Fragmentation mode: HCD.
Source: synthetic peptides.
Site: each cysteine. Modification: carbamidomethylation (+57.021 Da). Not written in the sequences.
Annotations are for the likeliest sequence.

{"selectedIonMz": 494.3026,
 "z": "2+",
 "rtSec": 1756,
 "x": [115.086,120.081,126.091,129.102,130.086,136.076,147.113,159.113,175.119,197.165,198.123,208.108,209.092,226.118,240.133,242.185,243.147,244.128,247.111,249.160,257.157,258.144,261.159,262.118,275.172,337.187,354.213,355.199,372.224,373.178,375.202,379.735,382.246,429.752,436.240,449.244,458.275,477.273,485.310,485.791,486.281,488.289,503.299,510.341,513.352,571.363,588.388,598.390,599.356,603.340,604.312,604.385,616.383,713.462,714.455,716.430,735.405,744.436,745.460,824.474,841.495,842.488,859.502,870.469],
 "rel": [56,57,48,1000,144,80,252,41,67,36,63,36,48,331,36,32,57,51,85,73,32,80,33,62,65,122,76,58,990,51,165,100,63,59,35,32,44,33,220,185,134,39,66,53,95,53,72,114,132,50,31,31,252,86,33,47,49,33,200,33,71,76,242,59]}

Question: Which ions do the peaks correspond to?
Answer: 147.113 is y1 +K; 275.172 is y2 +Q; 372.224 is y3 +P; 485.310 is y4 +L; 598.390 is y5 +L; 745.460 is y6 +F; 859.502 is y7 +N; 243.147 is b2 +KN; 503.299 is b4 +FL; 616.383 is b5 +L; 841.495 is b7 +PQ; 129.102 is y1-H2O; 130.086 is y1-NH3; 258.144 is y2-NH3; 354.213 is y3-H2O; 355.199 is y3-NH3; 842.488 is y7-NH3; 226.118 is b2-NH3; 599.356 is b5-NH3; 824.474 is b7-NH3; 588.388 is a5; 485.791 is prec-NH3^2+; 261.159 is internal-FL; 262.118 is internal-NF; 375.202 is internal-NFL; 488.289 is internal-NFLL; 120.081 is imm F

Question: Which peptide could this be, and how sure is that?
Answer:
1) KNFLLPQK, 99%

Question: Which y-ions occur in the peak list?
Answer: y1, y2, y3, y4, y5, y6 and y7.

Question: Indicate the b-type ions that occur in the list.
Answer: b2, b4, b5 and b7.

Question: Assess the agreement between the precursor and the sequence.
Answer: By calculation the m/z is 494.3029, which means an error of -0.7 ppm.